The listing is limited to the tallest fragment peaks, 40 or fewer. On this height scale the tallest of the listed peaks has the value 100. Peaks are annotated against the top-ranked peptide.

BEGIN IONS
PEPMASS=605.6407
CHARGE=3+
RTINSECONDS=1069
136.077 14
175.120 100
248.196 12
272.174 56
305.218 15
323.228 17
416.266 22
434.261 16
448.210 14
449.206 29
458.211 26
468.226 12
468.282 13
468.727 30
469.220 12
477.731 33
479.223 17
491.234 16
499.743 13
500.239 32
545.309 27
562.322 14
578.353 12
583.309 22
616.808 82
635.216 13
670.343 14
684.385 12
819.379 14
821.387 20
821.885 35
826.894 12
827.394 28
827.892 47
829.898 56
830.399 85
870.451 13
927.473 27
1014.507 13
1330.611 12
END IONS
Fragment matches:
y1: 175.120
y3: 416.266
y4: 545.309
y11(2+): 616.808
b1: 468.282
b2: 583.309
b3: 670.343
y5-17: 684.385
y7-17: 870.451
y8-17: 927.473
y9-17: 1014.507
y12-17: 1330.611
imm. Y: 136.077
cleaved tag: 305.218
Putative peptide: [TMTpro]-YDSNSGGEREIQR
How sure: 0.99
Chemical formula: C68[13C]7H120N22[15N]2O28; Error: +6.8 ppm; Intensity explained: 36%; Cleavages seen: 6 of 12; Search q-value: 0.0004; Protein match: 26S proteasome regulatory subunit 4 (Psmc1, P62192); Location: 295-307; Protein's organism: Mus musculus

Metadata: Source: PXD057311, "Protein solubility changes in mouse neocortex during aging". Sampled organism(s): Mus musculus. Sample details: run type: fraction series; material: neocortex; fraction: basic pH fraction 30. Peptides were produced with trypsin as the protease. Acquisition details: instrument Orbitrap Exploris 480, fragmentation HCD.